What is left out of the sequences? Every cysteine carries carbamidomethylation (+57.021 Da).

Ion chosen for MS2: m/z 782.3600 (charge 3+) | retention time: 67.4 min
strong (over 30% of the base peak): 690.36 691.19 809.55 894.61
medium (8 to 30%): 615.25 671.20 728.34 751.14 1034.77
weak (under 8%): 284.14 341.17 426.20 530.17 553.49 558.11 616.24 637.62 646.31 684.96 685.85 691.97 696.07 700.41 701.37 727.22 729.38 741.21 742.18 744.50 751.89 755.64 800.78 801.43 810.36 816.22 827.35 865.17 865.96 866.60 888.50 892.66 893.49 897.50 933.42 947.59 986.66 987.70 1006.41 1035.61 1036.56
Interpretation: (-17.03)-QYPWGIVQVENENHCDFVK 0.90
Precursor mass error: -0.0 ppm | Matched intensity: 72% | Observed mass: 2344.058 Da
Labelled peaks:
  646.31 y10++
  696.07 y11++
  809.55 y13++
  865.96 y14++
  894.61 y15++
  987.70 y16++
  691.19 y17+++
  558.11 b4
  615.25 b5
  728.34 b6
  827.35 b7
  530.17 a4
  700.41 a6
  751.14 y12-H2O++ or y12-NH3++
  616.24 b5 isotope
  729.38 b6 isotope

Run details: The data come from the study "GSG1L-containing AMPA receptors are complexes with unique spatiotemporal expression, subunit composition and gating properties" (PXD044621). This sample is of Rattus norvegicus origin. The sample: material: brain membranes; extract: affinity purified protein complexes, in-gel tryptic digest. The proteins were cleaved with trypsin. Spectra were acquired on LTQ Orbitrap Elite. MS2 resolution: low (0.5 m/z tolerance).